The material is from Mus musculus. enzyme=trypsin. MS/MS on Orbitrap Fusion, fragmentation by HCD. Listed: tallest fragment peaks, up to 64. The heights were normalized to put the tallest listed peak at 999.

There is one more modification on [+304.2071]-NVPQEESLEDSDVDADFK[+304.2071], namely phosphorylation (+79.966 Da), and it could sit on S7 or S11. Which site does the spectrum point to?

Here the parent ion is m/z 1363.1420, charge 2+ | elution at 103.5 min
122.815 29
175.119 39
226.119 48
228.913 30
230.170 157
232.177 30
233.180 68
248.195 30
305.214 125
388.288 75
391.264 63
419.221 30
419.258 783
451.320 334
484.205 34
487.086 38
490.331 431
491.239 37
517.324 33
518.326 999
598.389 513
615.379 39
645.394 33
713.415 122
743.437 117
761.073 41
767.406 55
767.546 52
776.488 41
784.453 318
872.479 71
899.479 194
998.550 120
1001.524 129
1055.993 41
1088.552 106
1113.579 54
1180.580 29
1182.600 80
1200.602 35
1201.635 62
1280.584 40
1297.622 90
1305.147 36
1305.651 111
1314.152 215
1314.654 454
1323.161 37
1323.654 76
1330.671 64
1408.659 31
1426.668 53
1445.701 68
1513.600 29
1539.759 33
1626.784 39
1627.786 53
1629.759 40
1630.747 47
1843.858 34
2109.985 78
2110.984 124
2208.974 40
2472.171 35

Site: S11. Peptide: [+304.2071]-NVPQEESLEDS[+79.9663]DVDADFK[+304.2071]. Evidence: b7 at 1088.552, b9 at 1330.671 and b10 at 1445.701. Fits S11. Does not fit S7.

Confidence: near certain
Peak labels:
226.12	int(PQ)
305.21	intact tag
391.26	a1
419.26	b1
451.32	y1
484.21	int(PQEE)
490.33	a2
518.33	b2
598.39	y2
615.38	b3
713.42	y3
743.44	b4
784.45	y4
872.48	b5
899.48	y5
998.55	y6
1001.52	b6
1088.55	b7
1113.58	y7
1182.60	y8-98
1201.64	b8
1280.58	y8
1297.62	y9-98
1314.15	prec-98(2+)
1314.65	prec-98(2+) iso1
1330.67	b9
1426.67	y10-98
1445.70	b10
1539.76	y11-98
1626.78	y12-98
1627.79	y12-98 iso1
1629.76	b12-98
1843.86	b14-98
2109.99	y16-98
2110.98	y16-98 iso1